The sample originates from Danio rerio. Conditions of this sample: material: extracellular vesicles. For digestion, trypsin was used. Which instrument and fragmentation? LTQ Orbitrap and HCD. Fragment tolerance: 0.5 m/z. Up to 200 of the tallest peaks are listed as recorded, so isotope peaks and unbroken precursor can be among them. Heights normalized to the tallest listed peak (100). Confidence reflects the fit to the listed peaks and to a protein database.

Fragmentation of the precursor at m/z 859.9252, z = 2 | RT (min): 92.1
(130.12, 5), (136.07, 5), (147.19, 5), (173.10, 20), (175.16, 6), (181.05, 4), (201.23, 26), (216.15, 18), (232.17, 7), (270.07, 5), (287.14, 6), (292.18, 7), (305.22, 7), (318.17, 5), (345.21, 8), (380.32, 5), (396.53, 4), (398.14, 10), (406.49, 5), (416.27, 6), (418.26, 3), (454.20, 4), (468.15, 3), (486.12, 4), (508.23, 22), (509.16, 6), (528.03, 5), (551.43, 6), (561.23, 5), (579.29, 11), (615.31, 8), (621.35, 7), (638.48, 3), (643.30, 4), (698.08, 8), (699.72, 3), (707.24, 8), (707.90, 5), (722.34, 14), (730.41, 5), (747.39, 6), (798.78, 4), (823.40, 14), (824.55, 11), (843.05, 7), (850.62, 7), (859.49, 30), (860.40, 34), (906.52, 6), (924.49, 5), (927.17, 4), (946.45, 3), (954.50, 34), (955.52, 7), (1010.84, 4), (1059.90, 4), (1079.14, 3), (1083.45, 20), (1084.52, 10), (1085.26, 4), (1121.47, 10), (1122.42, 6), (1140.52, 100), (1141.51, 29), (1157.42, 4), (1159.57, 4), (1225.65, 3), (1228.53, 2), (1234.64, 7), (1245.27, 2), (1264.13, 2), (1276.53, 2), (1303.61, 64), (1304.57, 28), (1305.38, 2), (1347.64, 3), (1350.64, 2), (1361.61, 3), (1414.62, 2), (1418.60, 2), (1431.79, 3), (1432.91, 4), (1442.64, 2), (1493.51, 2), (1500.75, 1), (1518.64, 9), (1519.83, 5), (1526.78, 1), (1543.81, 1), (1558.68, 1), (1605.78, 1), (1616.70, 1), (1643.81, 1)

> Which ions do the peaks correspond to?
175.16 -> y1, 232.17 -> y2, 345.21 -> y3, 508.23 -> y4, 621.35 -> y5, 722.34 -> y6, 823.40 -> y7, 954.50 -> y8, 1083.45 -> y9, 1140.52 -> y10, 1303.61 -> y11, 1431.79 -> y12, 1518.64 -> y13, 201.23 -> b2, 416.27 -> b4, 579.29 -> b5, 1414.62 -> y12-NH3, 1500.75 -> y13-H2O, 270.07 -> b3-H2O, 398.14 -> b4-H2O, 561.23 -> b5-H2O, 747.39 -> b7-H2O, 1526.78 -> b14-H2O, 173.10 -> a2, 136.07 -> imm(Y), 509.16 -> y4 iso1, 955.52 -> y8 iso1, 1084.52 -> y9 iso1, 1141.51 -> y10 iso1, 1304.57 -> y11 iso1, 1519.83 -> y13 iso1

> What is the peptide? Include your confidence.
SLSQYGEMTTIYLGR
Match confidence: almost certain
Other candidates: n/a

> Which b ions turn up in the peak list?
b2, b4 and b5.

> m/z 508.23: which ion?
m/z 508.23 = y4; the last 4 residues (YLGR), charge 1+.

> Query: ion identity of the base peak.
At m/z 1140.52: y10, corresponding to the last 10 residues (GEMTTIYLGR), charge 1+.